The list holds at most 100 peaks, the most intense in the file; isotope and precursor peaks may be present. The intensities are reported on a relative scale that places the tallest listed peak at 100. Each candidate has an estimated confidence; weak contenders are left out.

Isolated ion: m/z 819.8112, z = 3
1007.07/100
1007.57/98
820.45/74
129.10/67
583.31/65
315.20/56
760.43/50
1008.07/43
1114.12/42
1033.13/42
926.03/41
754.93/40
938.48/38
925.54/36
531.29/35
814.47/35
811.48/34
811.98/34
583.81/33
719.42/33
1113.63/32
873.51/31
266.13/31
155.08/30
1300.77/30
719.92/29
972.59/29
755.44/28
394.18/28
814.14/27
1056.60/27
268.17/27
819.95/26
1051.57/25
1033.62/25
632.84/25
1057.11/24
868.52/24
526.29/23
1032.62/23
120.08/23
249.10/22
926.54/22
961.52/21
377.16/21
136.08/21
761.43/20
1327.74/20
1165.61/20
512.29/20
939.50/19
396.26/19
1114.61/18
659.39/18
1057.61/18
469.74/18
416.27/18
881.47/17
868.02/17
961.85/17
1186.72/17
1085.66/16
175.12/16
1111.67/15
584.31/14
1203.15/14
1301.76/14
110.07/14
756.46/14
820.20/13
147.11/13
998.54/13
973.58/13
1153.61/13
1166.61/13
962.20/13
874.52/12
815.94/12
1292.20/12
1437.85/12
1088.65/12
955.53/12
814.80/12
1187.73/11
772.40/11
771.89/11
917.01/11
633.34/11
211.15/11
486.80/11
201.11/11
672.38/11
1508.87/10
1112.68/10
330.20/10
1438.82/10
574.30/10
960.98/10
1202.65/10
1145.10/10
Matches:
- QHQPIITTSQLVEIIKEAIPAK (0.90)
Elemental formula: C111H189N29O33
Calculated monoisotopic mass: 2456.4003 Da
Precursor error: +4.7 ppm
Matched intensity: 29%
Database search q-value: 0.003
Protein: Ribosomal RNA small subunit methyltransferase H (rsmH, A0A1M6CBU5)
Neutral mass: 2456.412 Da
Stretches of unproven order: Q1-H2, P4-V12, E13-I15, K16-I19, P20-A21
Explained peaks: 1007.07 b18-NH3^2+, 1007.57 b18-NH3^2+ isotope, 129.10 y1-H2O, 315.20 y3, 1008.07 b18-NH3^2+ 2nd isotope, 1033.13 y19^2+ isotope, 811.48 y15-H2O^2+, 811.98 y15-H2O^2+ isotope, 266.13 b2, 394.18 b3, 814.14 precursor-NH3^3+, 1032.62 y19^2+, 249.10 b2-NH3, 377.16 b3-NH3, 1111.67 y10, 110.07 immonium H, 756.46 y7, 147.11 y1, 1112.68 y10 isotope

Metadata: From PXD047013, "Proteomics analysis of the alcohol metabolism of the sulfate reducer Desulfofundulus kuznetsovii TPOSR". The biological source of the sample is Desulfofundulus sp. TPOSR. Digested with trypsin. Measured on Orbitrap Exploris 480 (HCD).